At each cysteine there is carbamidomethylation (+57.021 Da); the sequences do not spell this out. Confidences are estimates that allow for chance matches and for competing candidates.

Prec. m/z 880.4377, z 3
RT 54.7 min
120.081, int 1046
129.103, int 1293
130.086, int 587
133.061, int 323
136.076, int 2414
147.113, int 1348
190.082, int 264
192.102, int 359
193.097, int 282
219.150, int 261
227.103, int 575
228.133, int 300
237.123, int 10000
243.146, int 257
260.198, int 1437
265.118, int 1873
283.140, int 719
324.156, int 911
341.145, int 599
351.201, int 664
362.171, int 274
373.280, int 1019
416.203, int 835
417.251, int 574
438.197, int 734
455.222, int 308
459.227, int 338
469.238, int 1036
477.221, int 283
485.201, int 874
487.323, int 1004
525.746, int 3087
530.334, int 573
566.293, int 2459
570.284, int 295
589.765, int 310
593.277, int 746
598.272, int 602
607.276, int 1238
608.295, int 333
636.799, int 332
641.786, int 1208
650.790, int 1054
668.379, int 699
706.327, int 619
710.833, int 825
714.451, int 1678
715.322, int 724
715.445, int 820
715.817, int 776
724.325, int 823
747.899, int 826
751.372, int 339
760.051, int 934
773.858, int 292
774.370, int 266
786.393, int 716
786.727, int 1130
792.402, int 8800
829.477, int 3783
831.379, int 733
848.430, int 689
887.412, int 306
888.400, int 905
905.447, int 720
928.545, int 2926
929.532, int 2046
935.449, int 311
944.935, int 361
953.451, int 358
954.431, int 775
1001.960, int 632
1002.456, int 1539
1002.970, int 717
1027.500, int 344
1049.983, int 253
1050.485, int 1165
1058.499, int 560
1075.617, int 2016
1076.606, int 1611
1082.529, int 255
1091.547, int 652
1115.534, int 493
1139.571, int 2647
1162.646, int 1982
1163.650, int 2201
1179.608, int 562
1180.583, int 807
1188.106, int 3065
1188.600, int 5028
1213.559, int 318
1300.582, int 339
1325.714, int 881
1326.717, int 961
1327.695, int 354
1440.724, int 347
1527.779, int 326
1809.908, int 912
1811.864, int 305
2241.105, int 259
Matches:
1) TYPPENKPGQSN[Deamidated]YSFVDNLNLLK (fairly confident, 95%)
Mods: deamidation on N12
Elemental formula: C119H179N29O39
Intensity explained: 65%
From protein: Secretogranin-3 (SCG3, Q8WXD2)
Protein positions: 57-79
Identified fragments: 147.113 (y_1 +K), 260.198 (y_2 +L), 373.280 (y_3 +L), 487.323 (y_4 +N), 714.451 (y_6 +NL), 829.477 (y_7 +D), 928.545 (y_8 +V), 1075.617 (y_9 +F), 1162.646 (y_10 +S), 1325.714 (y_11 +Y), 1440.724 (y_12 +N[Deamidated]), 1527.779 (y_13 +S), 1809.908 (y_16 +PGQ), 905.447 (y_16++), 1139.571 (y_20++), 760.051 (y_20+++), 1188.106 (y_21++ +P), 792.402 (y_21+++), 265.118 (b_2 +TY), 362.171 (b_3 +P), 459.227 (b_4 +P), 129.103 (y_1-H2O), 130.086 (y_1-NH3), 1082.529 (y_19-NH3++), 455.222 (b_8-H2O++), 954.431 (b_17-H2O++), 237.123 (a_2), 227.103 (PE internal), 228.133 (NL internal), 243.146 (NK internal), 283.140 (PGQ internal), 324.156 (PPE internal), 341.145 (PEN internal), 438.197 (PPEN internal), 469.238 (PENK internal), 485.201 (PGQSN[Deamidated] internal), 566.293 (PPENK internal), 120.081 (imm F), 136.076 (imm Y), 1163.650 (y_10 iso1), 1188.600 (y_21++ iso1), 1326.717 (y_11 iso1)

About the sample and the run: The sample comes from Homo sapiens. The digesting enzyme was trypsin. Fragmented using HCD.